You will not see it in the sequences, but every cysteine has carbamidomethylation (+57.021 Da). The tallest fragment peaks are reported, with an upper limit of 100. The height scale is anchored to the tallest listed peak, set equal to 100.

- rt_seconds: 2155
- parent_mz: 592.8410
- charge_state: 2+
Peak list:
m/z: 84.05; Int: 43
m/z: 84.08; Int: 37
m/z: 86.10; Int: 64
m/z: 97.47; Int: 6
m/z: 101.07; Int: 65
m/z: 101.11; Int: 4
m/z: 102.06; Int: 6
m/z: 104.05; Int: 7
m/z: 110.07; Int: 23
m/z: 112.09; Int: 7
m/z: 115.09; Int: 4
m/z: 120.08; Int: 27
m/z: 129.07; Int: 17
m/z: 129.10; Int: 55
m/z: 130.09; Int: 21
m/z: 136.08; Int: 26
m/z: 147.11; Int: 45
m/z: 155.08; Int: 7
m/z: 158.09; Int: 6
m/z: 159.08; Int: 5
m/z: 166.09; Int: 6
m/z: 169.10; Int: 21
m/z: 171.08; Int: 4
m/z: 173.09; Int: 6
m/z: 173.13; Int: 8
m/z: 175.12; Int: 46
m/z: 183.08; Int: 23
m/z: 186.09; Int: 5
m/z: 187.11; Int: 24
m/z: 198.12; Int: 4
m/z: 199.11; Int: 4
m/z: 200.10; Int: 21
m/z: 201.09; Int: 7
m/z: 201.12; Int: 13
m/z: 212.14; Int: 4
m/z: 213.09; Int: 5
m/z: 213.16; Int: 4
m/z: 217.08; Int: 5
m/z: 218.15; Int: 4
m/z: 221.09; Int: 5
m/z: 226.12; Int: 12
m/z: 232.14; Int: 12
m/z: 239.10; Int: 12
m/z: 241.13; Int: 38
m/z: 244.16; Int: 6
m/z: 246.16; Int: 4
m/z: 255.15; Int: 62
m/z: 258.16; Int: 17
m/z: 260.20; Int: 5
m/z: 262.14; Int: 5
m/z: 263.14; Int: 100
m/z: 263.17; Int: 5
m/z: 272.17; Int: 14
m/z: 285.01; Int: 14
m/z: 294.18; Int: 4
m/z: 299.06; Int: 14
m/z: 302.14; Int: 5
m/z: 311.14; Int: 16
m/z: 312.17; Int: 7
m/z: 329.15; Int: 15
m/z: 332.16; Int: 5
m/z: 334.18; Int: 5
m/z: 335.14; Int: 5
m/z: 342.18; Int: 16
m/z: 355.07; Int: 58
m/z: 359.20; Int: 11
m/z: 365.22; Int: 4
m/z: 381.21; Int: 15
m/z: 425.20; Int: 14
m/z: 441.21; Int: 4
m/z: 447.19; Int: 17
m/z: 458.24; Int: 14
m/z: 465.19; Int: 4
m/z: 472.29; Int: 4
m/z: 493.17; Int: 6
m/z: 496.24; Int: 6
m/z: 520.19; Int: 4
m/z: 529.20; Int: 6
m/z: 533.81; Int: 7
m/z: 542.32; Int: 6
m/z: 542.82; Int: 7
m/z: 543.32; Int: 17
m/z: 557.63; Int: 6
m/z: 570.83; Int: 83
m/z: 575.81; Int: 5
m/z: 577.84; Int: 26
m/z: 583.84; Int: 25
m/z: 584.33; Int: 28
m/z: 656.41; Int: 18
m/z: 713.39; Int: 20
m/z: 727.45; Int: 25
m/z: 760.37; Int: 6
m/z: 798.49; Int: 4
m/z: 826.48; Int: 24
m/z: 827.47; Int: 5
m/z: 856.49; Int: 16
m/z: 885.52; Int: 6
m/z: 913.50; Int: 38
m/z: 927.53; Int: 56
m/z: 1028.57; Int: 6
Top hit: TRAEALALSPR (confidence 99%)
Modified residues: none; Mass error: +0.1 ppm; Explained intensity: 39%; Backbone bonds with an ion: 10 of 10; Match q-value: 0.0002; Protein: Membrane protein insertase YidC (yidC, A0ABX6EF81); Order not fixed by the main ion series: none
Identified fragments: 86.10: imm(L/I), 255.15: y2-NH3, 927.53: y9, 175.12: y1, 84.05: imm(E-H2O), 241.13: b2-NH3, 913.50: b9, 584.33: parent-NH3^2+, 583.84: parent-H2O^2+, 727.45: y7, 826.48: b8, 713.39: b7, 656.41: y6, 543.32: y5, 258.16: b2, 342.18: y3-NH3, 856.49: y8, 458.24: b4, 272.17: y2, 359.20: y3, 112.09: imm(R-NH3), 533.81: y10-NH3^2+, 312.17: b3-NH3, 542.82: y10^2+ iso1, 102.06: imm(E), 885.52: a9, 158.09: y1-NH3, 542.32: y10^2+, 263.17: y5-H2O^2+, 441.21: b4-NH3, 798.49: a8, 472.29: y4

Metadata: The sample was prepared from Methylocystis hydrogenophila. Recorded for this sample: strain: SC2; material: cells. Enzymatic digestion was performed using trypsin. The experiment used Q Exactive as its mass spectrometer.